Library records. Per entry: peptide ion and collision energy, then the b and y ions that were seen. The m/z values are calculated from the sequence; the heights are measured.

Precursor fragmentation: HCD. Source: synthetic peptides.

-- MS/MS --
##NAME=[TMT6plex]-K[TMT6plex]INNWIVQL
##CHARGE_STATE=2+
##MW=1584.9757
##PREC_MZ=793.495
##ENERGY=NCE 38
| m/e | Abundance | label |
| ----- | ----- | ----- |
| 132.102 | 2 | y1 |
| 260.160 | 5 | y2 |
| 359.229 | 2 | y3 |
| 464.803 | 52 | b4++ |
| 557.842 | 100 | b5++ |
| 587.428 | 7 | b1 |
| 614.384 | 58 | b6++ |
| 663.919 | 19 | b7++ |
| 700.512 | 2 | b2 |
| 727.948 | 4 | b8++ |
| 814.555 | 3 | b3 |
| 928.598 | 11 | b4 |
| 1114.677 | 8 | b5 |
| 1227.761 | 6 | b6 |
| 1326.830 | 2 | b7 |

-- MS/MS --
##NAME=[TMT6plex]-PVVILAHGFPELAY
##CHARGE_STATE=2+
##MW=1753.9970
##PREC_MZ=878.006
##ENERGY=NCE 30
| m/e | Abundance | label |
| ----- | ----- | ----- |
| 182.081 | 3 | y1 |
| 253.118 | 3 | y2 |
| 366.202 | 4 | y3 |
| 426.291 | 7 | b2 |
| 480.316 | 20 | b7++ |
| 508.826 | 94 | b8++ |
| 525.360 | 14 | b3 |
| 582.361 | 100 | b9++ |
| 592.298 | 45 | y5 |
| 630.887 | 7 | b10++ |
| 638.444 | 19 | b4 |
| 695.408 | 95 | b11++ |
| 739.366 | 5 | y6 |
| 751.528 | 24 | b5 |
| 751.950 | 70 | b12++ |
| 787.469 | 58 | b13++ |
| 822.565 | 51 | b6 |
| 933.446 | 5 | y8 |
| 959.624 | 16 | b7 |
| 1004.484 | 1 | y9 |
| 1016.645 | 20 | b8 |
| 1163.714 | 30 | b9 |
| 1230.652 | 1 | y11 |

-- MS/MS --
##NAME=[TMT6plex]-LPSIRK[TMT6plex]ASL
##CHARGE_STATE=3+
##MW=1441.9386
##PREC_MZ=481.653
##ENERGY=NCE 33
| m/e | Abundance | label |
| ----- | ----- | ----- |
| 132.102 | 9 | y1 |
| 219.134 | 18 | y2 |
| 343.254 | 55 | b1 |
| 398.766 | 9 | b5++ |
| 458.811 | 5 | y6++ |
| 527.339 | 41 | b3 |
| 550.853 | 100 | y8++ |
| 640.423 | 5 | b4 |
| 647.429 | 18 | y4 |

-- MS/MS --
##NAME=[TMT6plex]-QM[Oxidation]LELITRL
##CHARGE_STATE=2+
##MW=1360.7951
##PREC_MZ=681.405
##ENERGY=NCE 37
| m/e | Abundance | label |
| ----- | ----- | ----- |
| 132.102 | 3 | y1 |
| 288.203 | 16 | y2 |
| 358.229 | 100 | b1 |
| 389.251 | 19 | y3 |
| 502.335 | 27 | y4 |
| 505.264 | 20 | b2 |
| 615.419 | 57 | y5 |
| 615.858 | 26 | b8++ |
| 618.348 | 12 | b3 |
| 744.461 | 27 | y6 |
| 747.391 | 55 | b4 |
| 857.545 | 29 | y7 |
| 860.475 | 46 | b5 |
| 973.559 | 18 | b6 |
| 1004.581 | 8 | y8 |
| 1074.607 | 6 | b7 |

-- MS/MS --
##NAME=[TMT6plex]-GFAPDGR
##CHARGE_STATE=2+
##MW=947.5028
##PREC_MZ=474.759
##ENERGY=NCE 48
| m/e | Abundance | label |
| ----- | ----- | ----- |
| 175.119 | 20 | y1 |
| 232.140 | 100 | y2 |
| 287.192 | 26 | b1 |
| 347.167 | 3 | y3 |
| 434.260 | 31 | b2 |
| 444.220 | 4 | y4 |
| 505.297 | 17 | b3 |
| 515.257 | 1 | y5 |
| 717.377 | 2 | b5 |

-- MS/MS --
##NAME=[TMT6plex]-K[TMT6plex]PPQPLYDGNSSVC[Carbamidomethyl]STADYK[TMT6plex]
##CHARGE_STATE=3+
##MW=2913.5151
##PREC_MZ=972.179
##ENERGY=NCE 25
| m/e | Abundance | label |
| ----- | ----- | ----- |
| 294.218 | 14 | b1++ |
| 376.276 | 26 | y1 |
| 455.300 | 44 | b4++ |
| 503.826 | 2 | b5++ |
| 537.260 | 7 | y7++ |
| 539.339 | 65 | y2 |
| 560.368 | 42 | b6++ |
| 587.428 | 95 | b1 |
| 641.900 | 47 | b7++ |
| 654.366 | 33 | y3 |
| 699.413 | 100 | b8++ |
| 725.403 | 33 | y4 |
| 727.924 | 14 | b9++ |
| 759.359 | 5 | y12++ |
| 784.945 | 33 | b10++ |
| 816.872 | 2 | y13++ |
| 826.451 | 23 | y5 |
| 828.461 | 44 | b11++ |
| 871.978 | 42 | b12++ |
| 898.404 | 7 | y14++ |
| 909.592 | 35 | b4 |
| 913.483 | 51 | y6 |
| 921.512 | 79 | b13++ |
| 1001.527 | 33 | b14++ |
| 1003.472 | 23 | y16++ |
| 1045.043 | 14 | b15++ |
| 1073.513 | 86 | y7 |
| 1095.567 | 16 | b16++ |
| 1119.729 | 9 | b6 |
| 1131.085 | 16 | b17++ |
| 1164.554 | 65 | y19++ |
| 1172.582 | 23 | y8 |
| 1188.599 | 40 | b18++ |
| 1259.614 | 23 | y9 |
| 1270.131 | 9 | b19++ |
| 1282.792 | 7 | b7 |
| 1346.646 | 16 | y10 |
| 1397.819 | 7 | b8 |
| 1517.710 | 23 | y12 |
| 1632.737 | 9 | y13 |
| 1795.801 | 5 | y14 |

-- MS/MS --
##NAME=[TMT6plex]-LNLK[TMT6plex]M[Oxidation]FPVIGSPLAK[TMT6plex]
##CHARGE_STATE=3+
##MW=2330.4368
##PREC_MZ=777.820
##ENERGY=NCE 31
| m/e | Abundance | label |
| ----- | ----- | ----- |
| 329.228 | 27 | y4++ |
| 343.254 | 27 | b1 |
| 376.276 | 60 | y1 |
| 447.313 | 27 | y2 |
| 464.323 | 13 | b4++ |
| 537.841 | 20 | b5++ |
| 555.858 | 13 | y9++ |
| 560.397 | 13 | y3 |
| 611.375 | 80 | b6++ |
| 657.450 | 93 | y4 |
| 659.901 | 13 | b7++ |
| 709.436 | 73 | b8++ |
| 744.482 | 33 | y5 |
| 765.978 | 67 | b9++ |
| 794.488 | 27 | b10++ |
| 801.503 | 100 | y6 |
| 838.005 | 60 | b11++ |
| 881.539 | 7 | y12++ |
| 914.587 | 53 | y7 |
| 978.591 | 7 | b14++ |
| 995.102 | 13 | y14++ |
| 1013.656 | 13 | y8 |
| 1110.708 | 53 | y9 |
| 1221.743 | 7 | b6 |

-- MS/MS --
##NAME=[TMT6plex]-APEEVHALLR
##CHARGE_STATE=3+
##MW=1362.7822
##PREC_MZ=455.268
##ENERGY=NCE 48
| m/e | Abundance | label |
| ----- | ----- | ----- |
| 175.119 | 49 | y1 |
| 288.203 | 8 | y2 |
| 301.207 | 100 | b1 |
| 305.195 | 10 | y5++ |
| 398.260 | 7 | b2 |
| 401.287 | 12 | y3 |
| 472.324 | 37 | y4 |
| 527.303 | 36 | b3 |
| 609.383 | 10 | y5 |
| 656.345 | 25 | b4 |
| 708.452 | 1 | y6 |
| 755.414 | 4 | b5 |

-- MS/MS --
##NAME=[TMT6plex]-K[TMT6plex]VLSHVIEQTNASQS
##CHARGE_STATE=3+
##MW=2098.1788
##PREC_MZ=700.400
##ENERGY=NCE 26
| m/e | Abundance | label |
| ----- | ----- | ----- |
| 106.050 | 8 | y1 |
| 234.108 | 52 | y2 |
| 321.140 | 24 | y3 |
| 392.178 | 12 | y4 |
| 512.339 | 44 | b5++ |
| 561.874 | 92 | b6++ |
| 587.428 | 84 | b1 |
| 618.416 | 100 | b7++ |
| 682.937 | 100 | b8++ |
| 746.966 | 84 | b9++ |
| 797.490 | 48 | b10++ |
| 854.512 | 68 | b11++ |
| 890.030 | 92 | b12++ |
| 933.546 | 48 | b13++ |

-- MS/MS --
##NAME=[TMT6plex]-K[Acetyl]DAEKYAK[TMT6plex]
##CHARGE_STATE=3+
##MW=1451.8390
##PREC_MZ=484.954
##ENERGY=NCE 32
| m/e | Abundance | label |
| ----- | ----- | ----- |
| 305.692 | 1 | y3++ |
| 376.276 | 75 | y1 |
| 422.242 | 57 | b5++ |
| 447.313 | 100 | y2 |
| 503.774 | 12 | b6++ |
| 515.303 | 3 | b2 |
| 539.293 | 3 | b7++ |
| 610.376 | 69 | y3 |
| 843.477 | 2 | b5 |